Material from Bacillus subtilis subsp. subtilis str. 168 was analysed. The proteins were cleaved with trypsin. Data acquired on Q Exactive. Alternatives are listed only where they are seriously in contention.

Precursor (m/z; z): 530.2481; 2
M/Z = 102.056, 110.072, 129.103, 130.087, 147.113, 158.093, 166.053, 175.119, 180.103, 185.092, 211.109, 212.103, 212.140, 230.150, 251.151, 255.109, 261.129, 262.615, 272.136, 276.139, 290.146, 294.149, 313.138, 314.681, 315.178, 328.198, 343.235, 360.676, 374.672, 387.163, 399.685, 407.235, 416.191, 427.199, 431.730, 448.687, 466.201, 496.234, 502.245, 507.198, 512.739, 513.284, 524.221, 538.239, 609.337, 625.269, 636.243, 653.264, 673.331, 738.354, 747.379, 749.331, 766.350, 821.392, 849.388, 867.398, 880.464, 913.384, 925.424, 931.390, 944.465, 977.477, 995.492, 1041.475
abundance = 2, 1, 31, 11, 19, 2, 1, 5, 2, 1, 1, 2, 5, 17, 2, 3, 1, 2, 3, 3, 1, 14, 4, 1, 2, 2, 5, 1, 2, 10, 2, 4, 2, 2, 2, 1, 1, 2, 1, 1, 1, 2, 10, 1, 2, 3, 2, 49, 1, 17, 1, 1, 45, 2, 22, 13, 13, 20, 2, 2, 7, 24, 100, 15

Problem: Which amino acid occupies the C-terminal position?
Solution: K = lysine.

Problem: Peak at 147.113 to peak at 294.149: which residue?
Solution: The difference is 147.036, which corresponds to methionine (M) with oxidation, residue mass 147.035.

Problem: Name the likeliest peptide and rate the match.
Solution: DRDHELM[+15.9949]K [99%]

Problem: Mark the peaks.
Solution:
* 147.113 = y1
* 294.149 = y2
* 407.235 = y3
* 673.331 = y5
* 944.465 = y7
* 272.136 = b2
* 387.163 = b3
* 524.221 = b4
* 262.615 = b4^2+
* 653.264 = b5
* 766.350 = b6
* 913.384 = b7
* 129.103 = y1-H2O
* 130.087 = y1-NH3
* 230.150 = y2-CH4SO
* 276.139 = y2-H2O
* 343.235 = y3-CH4SO
* 609.337 = y5-CH4SO
* 880.464 = y7-CH4SO
* 255.109 = b2-NH3
* 507.198 = b4-NH3
* 636.243 = b5-NH3
* 374.672 = b6-H2O^2+
* 849.388 = b7-CH4SO
* 448.687 = b7-NH3^2+
* 625.269 = a5
* 738.354 = a6
* 538.239 = int. RDHE
* 102.056 = E immonium
* 110.072 = H immonium

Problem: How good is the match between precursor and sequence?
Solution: Theoretical m/z 530.2480; mass error +0.1 ppm.

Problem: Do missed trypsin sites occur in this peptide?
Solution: Cleavage did not occur after R2; the total is 1.

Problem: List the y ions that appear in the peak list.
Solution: y1, y2, y3, y5 and y7.